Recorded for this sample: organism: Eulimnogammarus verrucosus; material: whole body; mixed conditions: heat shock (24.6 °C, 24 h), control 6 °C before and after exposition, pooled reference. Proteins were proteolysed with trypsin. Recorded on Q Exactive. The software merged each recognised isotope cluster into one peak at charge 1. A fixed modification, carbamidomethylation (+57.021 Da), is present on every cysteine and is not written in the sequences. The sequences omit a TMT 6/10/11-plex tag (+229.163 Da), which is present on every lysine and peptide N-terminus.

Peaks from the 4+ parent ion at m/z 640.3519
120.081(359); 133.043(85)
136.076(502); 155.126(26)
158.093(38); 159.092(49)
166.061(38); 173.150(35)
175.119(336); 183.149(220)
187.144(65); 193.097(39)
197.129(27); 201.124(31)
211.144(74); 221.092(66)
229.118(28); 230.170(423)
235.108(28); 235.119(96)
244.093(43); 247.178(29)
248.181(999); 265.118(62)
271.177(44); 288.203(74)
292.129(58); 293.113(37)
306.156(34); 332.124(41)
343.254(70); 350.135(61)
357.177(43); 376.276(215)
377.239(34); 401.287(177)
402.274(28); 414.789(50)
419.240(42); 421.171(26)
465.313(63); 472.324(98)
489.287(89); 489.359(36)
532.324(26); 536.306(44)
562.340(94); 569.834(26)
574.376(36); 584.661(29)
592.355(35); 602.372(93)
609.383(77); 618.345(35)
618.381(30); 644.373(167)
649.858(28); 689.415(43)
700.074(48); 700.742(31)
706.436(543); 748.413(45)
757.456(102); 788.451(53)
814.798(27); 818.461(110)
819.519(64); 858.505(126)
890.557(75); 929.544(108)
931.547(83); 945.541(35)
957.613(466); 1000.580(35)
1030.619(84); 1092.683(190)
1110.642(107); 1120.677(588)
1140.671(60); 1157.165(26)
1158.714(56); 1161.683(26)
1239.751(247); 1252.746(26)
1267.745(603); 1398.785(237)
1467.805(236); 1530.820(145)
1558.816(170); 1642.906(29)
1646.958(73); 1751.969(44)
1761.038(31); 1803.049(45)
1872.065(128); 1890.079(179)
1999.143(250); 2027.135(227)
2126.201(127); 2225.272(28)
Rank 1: LKQEYFMCAATLQDIIR, 0.99
Chemical formula: C109[13C]8H190N26[15N]2O31S2
Theoretical neutral mass: 2557.3802 Da
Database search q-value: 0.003
Measured neutral mass: 2557.378 Da
Identified fragments: imm(F) (120.08); imm(C(cam)) (133.04); imm(Y) (136.08); y1-NH3 (158.09); y1 (175.12); whole tag (230.17); y2-NH3 (271.18); y2 (288.20); b1 (343.25); int(LQD) (357.18); y3 (401.29); b3 2+ (414.79); int(QEY) (421.17); y5 (644.37); y6 (757.46); y7 (858.51); y8 (929.54); b4 (957.61); y9 (1000.58); a5 (1092.68); b5 (1120.68); a6 (1239.75); b6 (1267.75); b7 (1398.79); a8 (1530.82); b8 (1558.82)